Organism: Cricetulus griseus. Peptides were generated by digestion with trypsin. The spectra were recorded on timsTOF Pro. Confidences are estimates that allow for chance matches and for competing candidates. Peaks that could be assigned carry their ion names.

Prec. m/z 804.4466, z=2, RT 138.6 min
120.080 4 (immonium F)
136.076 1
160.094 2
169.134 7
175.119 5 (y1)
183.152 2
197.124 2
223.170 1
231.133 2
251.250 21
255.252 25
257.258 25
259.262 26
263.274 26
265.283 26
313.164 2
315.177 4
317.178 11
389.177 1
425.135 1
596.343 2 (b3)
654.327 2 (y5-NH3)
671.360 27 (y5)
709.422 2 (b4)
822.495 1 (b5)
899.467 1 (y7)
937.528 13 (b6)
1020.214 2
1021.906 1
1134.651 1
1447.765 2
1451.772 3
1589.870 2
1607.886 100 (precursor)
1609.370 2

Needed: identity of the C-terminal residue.
R = arginine.

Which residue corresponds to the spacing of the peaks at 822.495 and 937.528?
Delta = 115.033; match: aspartate (D) (residue mass 115.027).

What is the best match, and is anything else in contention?
(tmtpro)-SGFLLDPVWNR (very strong)

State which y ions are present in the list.
y1, y5 and y7.

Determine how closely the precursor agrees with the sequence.
The error is -0.4 ppm relative to the theoretical m/z of 804.4469.

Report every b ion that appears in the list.
b3, b4, b5 and b6.